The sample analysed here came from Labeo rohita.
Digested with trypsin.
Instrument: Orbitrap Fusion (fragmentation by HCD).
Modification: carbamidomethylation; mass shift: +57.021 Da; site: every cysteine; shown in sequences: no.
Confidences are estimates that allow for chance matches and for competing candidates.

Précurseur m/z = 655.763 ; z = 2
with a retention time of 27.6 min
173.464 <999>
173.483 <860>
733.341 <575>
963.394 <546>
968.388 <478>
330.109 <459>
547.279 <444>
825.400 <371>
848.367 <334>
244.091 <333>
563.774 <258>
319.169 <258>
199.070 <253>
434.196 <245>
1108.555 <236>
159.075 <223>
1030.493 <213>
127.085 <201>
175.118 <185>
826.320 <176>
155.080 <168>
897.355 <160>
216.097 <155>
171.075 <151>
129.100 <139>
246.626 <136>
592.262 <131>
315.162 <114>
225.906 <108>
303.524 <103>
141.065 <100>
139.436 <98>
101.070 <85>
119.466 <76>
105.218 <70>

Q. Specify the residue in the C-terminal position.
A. Arginine, R.

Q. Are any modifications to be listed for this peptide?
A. Yes. Mods: oxidation on M3.

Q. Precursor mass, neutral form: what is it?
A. Using (m/z − 1.00728) × 2, the mass is 1309.511 Da.

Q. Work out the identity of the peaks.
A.
ion	m/z
y1+	175.118
y3+	319.169
y4+	434.196
y5+	547.279
y7+	733.341
y8+	848.367
y9+	963.394
b3-H2O+	330.109

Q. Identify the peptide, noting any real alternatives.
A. EAM[Oxidation]DDGEIDGSR 0.99

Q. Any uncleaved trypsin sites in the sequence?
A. None.

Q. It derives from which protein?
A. Nucleolin-like isoform X5 (ROHU_005869, A0A498N1E8), residues 633 to 644 (not unique: other genes encoding it, 2).

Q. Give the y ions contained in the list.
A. y1, y3, y4, y5, y7, y8 and y9.

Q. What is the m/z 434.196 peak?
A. That's y4+ at m/z 434.196, in other words the last 4 residues (DGSR), charge 1+.